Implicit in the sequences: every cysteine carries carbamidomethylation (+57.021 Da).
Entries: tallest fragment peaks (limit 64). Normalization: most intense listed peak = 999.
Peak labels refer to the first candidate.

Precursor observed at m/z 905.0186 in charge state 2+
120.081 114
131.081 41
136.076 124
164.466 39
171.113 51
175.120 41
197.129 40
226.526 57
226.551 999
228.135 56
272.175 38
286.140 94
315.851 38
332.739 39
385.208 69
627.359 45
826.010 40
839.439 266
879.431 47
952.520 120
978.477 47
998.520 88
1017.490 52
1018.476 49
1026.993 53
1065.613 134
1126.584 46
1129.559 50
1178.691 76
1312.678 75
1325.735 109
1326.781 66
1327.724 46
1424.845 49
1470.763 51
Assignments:
* 120.081 = imm(F)
* 171.113 = b2
* 175.120 = y1
* 272.175 = y2
* 286.140 = b3
* 385.208 = b4
* 627.359 = y5
* 839.439 = y7
* 952.520 = y8
* 1065.613 = y9
* 1178.691 = y10
* 1325.735 = y11
* 1424.845 = y12
Proposed sequence: VADVVFILIPDQVQPR
Estimated confidence: near certain, 99%
Could also be: -
Modifications: none
Elemental formula: C84H137N21O23
Calculated mass: 1808.0196 Da
Precursor error: +1.7 ppm
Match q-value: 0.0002
Source protein: Acetohydroxy-acid reductoisomerase (FOMPIDRAFT_1028183, S8G0C6)
Location: 78-93
Observed mass: 1808.023 Da
Order taken from the database: V1-A2, P10-D11, Q12-Q14

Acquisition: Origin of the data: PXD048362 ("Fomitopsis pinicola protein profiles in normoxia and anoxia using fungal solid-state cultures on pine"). Derived from Fomitopsis pinicola. Peptides were generated by digestion with trypsin. Instrument used: Orbitrap Exploris 480.